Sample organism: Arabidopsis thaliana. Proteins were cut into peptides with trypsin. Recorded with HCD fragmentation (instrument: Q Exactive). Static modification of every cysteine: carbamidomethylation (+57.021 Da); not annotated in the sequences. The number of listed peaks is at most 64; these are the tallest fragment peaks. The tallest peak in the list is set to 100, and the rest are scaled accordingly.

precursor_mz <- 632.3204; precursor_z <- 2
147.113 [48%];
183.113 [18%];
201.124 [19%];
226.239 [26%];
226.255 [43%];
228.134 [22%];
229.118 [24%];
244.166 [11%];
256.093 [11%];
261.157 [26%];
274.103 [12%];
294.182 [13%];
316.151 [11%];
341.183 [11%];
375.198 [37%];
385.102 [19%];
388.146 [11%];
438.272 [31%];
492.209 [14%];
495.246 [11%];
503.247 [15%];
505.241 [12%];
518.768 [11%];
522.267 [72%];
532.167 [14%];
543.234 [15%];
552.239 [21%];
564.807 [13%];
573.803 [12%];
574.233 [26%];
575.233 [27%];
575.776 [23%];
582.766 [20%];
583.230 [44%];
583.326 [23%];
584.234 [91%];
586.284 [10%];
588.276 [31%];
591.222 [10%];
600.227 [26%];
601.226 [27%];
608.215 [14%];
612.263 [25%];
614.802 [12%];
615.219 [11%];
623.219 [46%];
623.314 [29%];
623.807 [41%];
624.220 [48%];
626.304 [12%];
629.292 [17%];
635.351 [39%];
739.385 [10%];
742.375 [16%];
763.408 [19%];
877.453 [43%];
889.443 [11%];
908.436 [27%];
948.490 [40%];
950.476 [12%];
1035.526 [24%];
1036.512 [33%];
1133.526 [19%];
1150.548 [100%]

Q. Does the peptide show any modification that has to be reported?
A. Yes; deamidation on N2.

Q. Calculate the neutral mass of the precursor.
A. The neutral mass is 1262.626 Da, from (m/z − 1.00728) × 2.

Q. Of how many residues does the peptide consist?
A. The peptide has 11 residues.

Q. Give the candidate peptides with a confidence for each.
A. IN[+0.9840]SANQIFNNK (98%)

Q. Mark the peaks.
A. 147.113: y1, 201.124: a2, 229.118: b2, 256.093: internal N[+0.9840]SA-H2O, 261.157: y2, 274.103: internal N[+0.9840]SA, 316.151: b3, 375.198: y3, 388.146: internal N[+0.9840]SAN, 505.241: y4-NH3, 522.267: y4, 575.776: y10 2+, 612.263: b6-NH3, 623.314: precursor-H2O 2+, 623.807: precursor-NH3 2+, 629.292: b6, 635.351: y5, 742.375: b7, 763.408: y6, 877.453: y7, 889.443: b8, 948.490: y8, 1035.526: y9, 1133.526: y10-NH3, 1150.548: y10

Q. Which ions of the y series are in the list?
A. y1, y2, y3, y4, y5, y6, y7, y8, y9 and y10.

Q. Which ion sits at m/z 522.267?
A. The signal at m/z 522.267 corresponds to y4, namely the last 4 residues (FNNK), charge 1+.

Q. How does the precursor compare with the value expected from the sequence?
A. Against the calculated m/z of 632.3200, the error is +0.6 ppm.

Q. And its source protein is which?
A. GDSL esterase/lipase At1g29670 (At1g29670, Q9C7N4), residues 243 to 253 (shared; other genes: 2).